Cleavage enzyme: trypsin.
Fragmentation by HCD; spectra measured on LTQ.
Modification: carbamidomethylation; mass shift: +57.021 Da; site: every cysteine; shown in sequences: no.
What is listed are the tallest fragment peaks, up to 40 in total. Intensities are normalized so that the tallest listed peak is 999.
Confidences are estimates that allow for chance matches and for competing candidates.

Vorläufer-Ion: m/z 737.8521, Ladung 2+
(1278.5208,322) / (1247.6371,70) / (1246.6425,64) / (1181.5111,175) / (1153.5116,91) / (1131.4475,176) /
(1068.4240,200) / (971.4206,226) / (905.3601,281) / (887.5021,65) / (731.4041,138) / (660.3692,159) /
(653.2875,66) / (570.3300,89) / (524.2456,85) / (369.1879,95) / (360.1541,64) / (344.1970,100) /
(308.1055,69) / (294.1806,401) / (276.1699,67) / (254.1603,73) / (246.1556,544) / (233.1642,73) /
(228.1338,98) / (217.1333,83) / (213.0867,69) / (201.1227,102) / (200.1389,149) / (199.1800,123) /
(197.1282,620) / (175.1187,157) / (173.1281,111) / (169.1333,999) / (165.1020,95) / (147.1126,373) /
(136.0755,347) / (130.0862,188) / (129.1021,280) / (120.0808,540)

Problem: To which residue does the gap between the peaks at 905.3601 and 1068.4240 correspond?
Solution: The difference is 163.0639, which corresponds to tyrosine (Y), residue mass 163.0633.

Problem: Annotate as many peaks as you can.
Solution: F immonium = 120.0808, y1-H2O+ = 129.1021, y1-NH3+ = 130.0862, Y immonium = 136.0755, y1+ = 147.1126, b2+ = 254.1603, y2-H2O+ = 276.1699, y2+ = 294.1806, b3+ = 369.1879, y4+ = 570.3300, b7+ = 905.3601, b8+ = 1068.4240, a9+ = 1153.5116, b9+ = 1181.5111

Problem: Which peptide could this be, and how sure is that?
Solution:
#1 RPDEEYDYLFK	fairly confident

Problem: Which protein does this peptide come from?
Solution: Ras-related protein RABA2a (RABA2A, O04486), residues 4 to 14; it is shared, with other genes numbering 1.

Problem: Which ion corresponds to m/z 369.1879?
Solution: The ion observed at m/z 369.1879 is b3+. It represents the first 3 residues (RPD), charge 1+.